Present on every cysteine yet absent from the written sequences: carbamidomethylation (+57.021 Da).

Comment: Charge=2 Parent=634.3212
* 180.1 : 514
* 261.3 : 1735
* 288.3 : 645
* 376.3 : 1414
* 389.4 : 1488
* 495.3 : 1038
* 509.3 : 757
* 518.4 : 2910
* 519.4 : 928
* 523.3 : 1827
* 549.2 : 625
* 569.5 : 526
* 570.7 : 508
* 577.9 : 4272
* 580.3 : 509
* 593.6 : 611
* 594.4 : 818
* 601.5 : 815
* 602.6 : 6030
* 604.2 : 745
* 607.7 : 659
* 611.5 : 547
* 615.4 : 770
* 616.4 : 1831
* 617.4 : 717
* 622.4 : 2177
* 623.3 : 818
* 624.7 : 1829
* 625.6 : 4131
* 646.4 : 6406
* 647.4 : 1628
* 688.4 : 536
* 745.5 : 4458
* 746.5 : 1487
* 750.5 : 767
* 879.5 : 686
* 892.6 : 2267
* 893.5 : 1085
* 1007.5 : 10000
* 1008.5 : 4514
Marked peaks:
1007.5 y8
646.4 y5
1008.5 y8 13C
745.5 y6
577.9 y9^2
625.6 precursor-18^2
518.4 y4
892.6 y7
622.4 b5
523.3 b4
261.3 b2
647.4 y5 13C
389.4 y3
746.5 y6 13C
376.3 b3
893.5 y7 13C
495.3 a4
519.4 y4 13C
594.4 a5
623.3 b5 13C
750.5 b6
604.2 b5-18
879.5 b7
288.3 y2
Best candidate: IM(ox)DFVQETLR
P(correct): 0.75
Runners-up: M(ox)LDFVQETLR (0.25)
The evidence is split between these peptides.
Observed mass: 1266.628 Da

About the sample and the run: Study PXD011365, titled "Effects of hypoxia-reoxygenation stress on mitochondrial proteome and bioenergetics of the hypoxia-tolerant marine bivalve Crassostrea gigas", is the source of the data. organism=Magallana gigas. Sample details: material: gill mitochondria; extract: phosphoprotein-enriched mitochondrial proteins. The peptides come from proteins digested with trypsin. Fragments were measured at unit resolution, so match them within 0.5 m/z.